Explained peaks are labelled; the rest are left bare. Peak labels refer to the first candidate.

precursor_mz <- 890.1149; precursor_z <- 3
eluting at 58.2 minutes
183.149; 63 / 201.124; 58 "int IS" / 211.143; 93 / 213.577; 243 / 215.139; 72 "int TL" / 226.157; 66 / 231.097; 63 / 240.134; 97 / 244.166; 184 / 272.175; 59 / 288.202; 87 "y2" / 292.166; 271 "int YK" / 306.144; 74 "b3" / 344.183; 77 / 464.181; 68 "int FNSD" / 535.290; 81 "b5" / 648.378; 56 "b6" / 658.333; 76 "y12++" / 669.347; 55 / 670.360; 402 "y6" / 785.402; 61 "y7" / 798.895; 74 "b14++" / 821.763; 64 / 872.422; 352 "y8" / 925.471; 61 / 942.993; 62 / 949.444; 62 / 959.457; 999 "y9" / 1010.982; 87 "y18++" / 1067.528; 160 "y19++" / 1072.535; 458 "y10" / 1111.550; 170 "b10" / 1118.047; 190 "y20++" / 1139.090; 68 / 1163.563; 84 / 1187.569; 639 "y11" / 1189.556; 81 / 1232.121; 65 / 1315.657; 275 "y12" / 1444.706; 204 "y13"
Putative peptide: AAYKTLFNSDIEKDISSDTSGHLR (near certain)
Mods: none; Monoisotopic mass: 2667.3140 Da; Matched intensity: 76%; Backbone bonds with an ion: 14 of 23; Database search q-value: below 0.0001; Taxon: Dreissena polymorpha

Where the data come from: The sample was obtained from Dreissena polymorpha. The protease here was trypsin. Run on Q Exactive HF.